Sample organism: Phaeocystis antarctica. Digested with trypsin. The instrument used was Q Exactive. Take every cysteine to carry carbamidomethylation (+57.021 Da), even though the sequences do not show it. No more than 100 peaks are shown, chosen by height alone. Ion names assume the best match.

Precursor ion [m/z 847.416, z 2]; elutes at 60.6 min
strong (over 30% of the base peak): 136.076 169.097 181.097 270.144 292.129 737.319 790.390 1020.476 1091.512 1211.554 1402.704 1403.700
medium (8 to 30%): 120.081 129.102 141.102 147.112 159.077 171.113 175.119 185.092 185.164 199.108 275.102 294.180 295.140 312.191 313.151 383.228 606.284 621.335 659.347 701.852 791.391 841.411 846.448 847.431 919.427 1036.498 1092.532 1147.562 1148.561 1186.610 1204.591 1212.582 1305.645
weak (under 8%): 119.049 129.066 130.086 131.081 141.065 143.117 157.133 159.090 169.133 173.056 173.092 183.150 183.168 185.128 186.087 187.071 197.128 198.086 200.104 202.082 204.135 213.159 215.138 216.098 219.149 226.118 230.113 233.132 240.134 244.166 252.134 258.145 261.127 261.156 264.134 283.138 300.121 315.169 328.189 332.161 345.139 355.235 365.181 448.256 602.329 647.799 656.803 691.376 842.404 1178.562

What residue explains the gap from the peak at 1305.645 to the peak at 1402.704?
gap=97.059; residue=proline (P); residue mass=97.053

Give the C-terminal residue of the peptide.
That is arginine (R).

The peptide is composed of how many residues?
Residues: 15.

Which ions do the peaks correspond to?
- 175.12: y1
- 602.33: y5
- 659.35: y6
- 790.39: y7
- 919.43: y8
- 1020.48: y9
- 1091.51: y10
- 1204.59: y11
- 1305.65: y12
- 1402.70: y13
- 701.85: y13++
- 292.13: b2
- 275.10: b2-NH3
- 264.13: a2
- 294.18: PTL-H2O internal
- 312.19: PTL internal
- 383.23: PTLA internal
- 136.08: Y immonium
- 791.39: y7 isotope
- 1403.70: y13 isotope

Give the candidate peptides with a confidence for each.
YQPTLATEMGGLQER, 99%

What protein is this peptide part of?
ATP synthase subunit beta (atpB, G9FI98), residues 282 to 296.

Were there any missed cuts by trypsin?
No missed cleavages.